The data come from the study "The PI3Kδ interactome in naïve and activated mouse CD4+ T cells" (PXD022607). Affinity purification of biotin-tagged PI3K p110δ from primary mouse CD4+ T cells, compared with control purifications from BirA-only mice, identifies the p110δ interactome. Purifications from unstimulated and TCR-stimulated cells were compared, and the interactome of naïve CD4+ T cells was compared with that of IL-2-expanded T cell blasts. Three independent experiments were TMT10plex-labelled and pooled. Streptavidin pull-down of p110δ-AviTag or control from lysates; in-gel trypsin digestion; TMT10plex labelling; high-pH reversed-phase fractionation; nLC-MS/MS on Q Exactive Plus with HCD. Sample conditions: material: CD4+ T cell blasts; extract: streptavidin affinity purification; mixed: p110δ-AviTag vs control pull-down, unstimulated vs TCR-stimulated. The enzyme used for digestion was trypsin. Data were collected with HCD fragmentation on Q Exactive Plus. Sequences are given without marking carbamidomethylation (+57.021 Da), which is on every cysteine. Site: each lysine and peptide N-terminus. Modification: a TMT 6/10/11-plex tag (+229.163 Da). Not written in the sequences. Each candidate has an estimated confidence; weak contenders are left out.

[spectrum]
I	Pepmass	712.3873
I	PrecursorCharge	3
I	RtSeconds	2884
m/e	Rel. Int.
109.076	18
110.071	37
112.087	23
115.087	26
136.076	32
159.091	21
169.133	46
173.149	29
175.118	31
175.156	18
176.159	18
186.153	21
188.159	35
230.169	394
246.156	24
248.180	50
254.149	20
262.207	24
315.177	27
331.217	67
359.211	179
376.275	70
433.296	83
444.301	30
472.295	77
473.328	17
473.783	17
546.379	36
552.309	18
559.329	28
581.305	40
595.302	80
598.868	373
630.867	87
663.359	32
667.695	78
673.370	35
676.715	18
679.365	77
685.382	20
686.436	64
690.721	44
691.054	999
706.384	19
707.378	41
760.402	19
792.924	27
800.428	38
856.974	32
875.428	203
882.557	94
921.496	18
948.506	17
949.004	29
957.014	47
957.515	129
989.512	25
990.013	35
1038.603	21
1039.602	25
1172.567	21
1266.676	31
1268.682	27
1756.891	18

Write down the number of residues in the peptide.
It has 16 residues.

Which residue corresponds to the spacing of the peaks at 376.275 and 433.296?
Difference 57.021, in line with glycine (G) (residue mass 57.021).

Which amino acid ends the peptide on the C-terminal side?
It is lysine (K).

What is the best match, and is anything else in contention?
- EISNSDGTRPVGM(+15.99)LGK: 99%

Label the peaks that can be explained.
112.087 immonium R-17, 230.169 intact tag, 254.149 internal PVG, 315.177 internal GTR, 331.217 a1, 359.211 b1, 376.275 y1, 433.296 y2, 444.301 a2, 472.295 b2, 473.783 y7^2+, 546.379 y3, 559.329 b3, 595.302 b9^2+, 598.868 y10-64^2+, 630.867 y10^2+, 673.370 b4, 686.436 y5-64, 691.054 p-64^3+, 706.384 p-18^3+, 760.402 b5, 875.428 b6, 882.557 y7-64, 1172.567 b9-17

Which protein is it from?
Pre-mRNA-splicing factor RBM22 (Rbm22, Q8BHS3), residues 124 to 139.

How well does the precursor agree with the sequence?
The error is -2.7 ppm, given a calculated m/z of 712.3892.

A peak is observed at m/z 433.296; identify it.
The peak at m/z 433.296 comes from y2, that is, the last 2 residues (GK), charge 1+.

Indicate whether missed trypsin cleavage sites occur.
Count: 0.